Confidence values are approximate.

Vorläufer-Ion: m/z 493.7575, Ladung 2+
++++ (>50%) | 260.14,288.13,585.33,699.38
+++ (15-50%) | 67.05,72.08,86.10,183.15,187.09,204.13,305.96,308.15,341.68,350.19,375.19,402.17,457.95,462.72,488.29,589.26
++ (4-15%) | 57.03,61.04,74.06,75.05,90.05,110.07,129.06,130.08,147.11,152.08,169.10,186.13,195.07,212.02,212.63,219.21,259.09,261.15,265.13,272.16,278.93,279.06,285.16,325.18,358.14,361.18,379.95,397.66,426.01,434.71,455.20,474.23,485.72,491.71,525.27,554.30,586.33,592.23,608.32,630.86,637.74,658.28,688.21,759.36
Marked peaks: 261.15 (y2 +NK) | 375.19 (y3 +N) | 488.29 (y4 +I) | 585.33 (y5 +P) | 699.38 (y6 +N) | 350.19 (y6^2) | 288.13 (b2 +TW) | 402.17 (b3 +N) | 130.08 (y1-NH3) | 341.68 (y6-NH3^2) | 434.71 (y7-NH3^2) | 74.06 (a1) | 260.14 (a2) | 86.10 (L/I immonium)
Ranking:
- TWNPINNK	very high
PTMs: none | Formula: C44H67N13O13 | Calculated mass: 985.4981 Da | Intensity explained: 46% | Protein: Ribulose bisphosphate carboxylase small subunit, chloroplastic (RBCS, W9R3P1) | Observed mass: 985.500 Da

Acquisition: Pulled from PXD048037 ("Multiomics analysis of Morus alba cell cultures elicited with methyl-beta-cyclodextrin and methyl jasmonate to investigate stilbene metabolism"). Species: Morus alba. Lyophilized cells washed, phenol protein extraction, methanol/ammonium acetate precipitation, trypsin digestion, C18 cleanup; Agilent 1290 UHPLC with AdvanceBio Peptide mapping column, 3-40% ACN gradient, 6550 iFunnel Q-TOF, Auto MS/MS top 20, label-free. Experimental condition: material: suspension culture cells; extract: total protein, phenol extraction, tryptic digest; time: 24 h. The protein sample was treated with trypsin for digestion. Measured on 6550 iFunnel Q-TOF LC/MS (CID).